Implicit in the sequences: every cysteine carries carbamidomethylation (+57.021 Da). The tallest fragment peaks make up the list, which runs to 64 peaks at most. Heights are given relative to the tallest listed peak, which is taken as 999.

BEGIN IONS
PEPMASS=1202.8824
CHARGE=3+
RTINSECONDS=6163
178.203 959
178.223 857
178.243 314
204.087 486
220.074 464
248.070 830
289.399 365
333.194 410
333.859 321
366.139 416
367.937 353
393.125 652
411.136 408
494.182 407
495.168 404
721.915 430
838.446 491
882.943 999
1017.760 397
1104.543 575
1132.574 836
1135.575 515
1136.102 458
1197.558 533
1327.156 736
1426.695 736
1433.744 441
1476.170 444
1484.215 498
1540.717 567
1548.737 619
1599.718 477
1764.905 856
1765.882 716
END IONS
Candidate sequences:
1) CSYTEDAQCIDGTIEVPKCFKEHSSLAFWK	60%
Precursor neutral mass: 3605.625 Da
Fragment ions:
y2: 333.194
y7: 838.446
y9: 1104.543
y14: 1764.905
y14^2+: 882.943
y19^2+: 1132.574
b2: 248.070
b3: 411.136
b3-H2O: 393.125
a2: 220.074

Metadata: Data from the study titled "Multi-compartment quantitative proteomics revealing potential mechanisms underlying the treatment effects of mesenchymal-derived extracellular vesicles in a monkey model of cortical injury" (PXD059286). The sample was obtained from Macaca mulatta. The sample: material: depleted plasma; health: cortical injury of primary motor cortex; time: 14 days after injury (before second infusion). The proteins were cleaved with trypsin. Fragmentation: HCD; instrument: Orbitrap Fusion Lumos.